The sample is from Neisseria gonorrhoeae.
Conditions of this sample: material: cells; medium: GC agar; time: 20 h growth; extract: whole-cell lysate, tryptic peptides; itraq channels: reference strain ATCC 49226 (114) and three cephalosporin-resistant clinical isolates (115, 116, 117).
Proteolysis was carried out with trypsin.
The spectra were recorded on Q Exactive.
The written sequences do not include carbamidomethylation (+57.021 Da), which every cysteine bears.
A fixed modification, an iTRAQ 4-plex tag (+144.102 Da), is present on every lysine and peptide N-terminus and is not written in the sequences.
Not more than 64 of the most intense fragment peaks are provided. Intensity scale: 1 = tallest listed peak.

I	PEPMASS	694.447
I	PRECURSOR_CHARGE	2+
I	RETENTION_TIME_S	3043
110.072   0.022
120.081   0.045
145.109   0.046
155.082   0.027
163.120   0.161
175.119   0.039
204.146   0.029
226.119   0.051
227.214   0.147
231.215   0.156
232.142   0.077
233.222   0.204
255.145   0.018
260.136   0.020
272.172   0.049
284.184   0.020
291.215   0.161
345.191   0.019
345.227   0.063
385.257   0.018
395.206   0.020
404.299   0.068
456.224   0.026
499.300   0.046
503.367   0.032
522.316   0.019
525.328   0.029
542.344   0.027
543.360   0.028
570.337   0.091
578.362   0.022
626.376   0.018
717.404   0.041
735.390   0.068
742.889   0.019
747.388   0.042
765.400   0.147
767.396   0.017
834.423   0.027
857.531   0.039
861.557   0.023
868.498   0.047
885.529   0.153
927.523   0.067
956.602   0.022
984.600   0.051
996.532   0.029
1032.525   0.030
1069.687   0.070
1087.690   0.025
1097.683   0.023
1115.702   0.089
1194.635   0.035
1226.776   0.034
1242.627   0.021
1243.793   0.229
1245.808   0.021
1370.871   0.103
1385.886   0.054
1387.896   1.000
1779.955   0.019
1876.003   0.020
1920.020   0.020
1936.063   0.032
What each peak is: {"y1+ +K": 291.215, "y2+ +L": 404.299, "y3+ +V": 503.367, "y8+": 1087.690, "b6+": 885.529, "b7+ +V": 984.600, "b8+ +L": 1097.683, "y7-H2O+": 956.602, "y8-H2O+": 1069.687, "b3-NH3+": 525.328, "b4-NH3+": 626.376, "b6-NH3+": 868.498, "a6+": 857.531, "precursor+": 1387.896, "cleaved tag": 145.109}
Candidate: RLQTLEVLK (almost certain, 99%)
Backbone bonds with an ion: 4 of 8
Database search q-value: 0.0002
Organism: Neisseria gonorrhoeae
Measured neutral mass: 1386.879 Da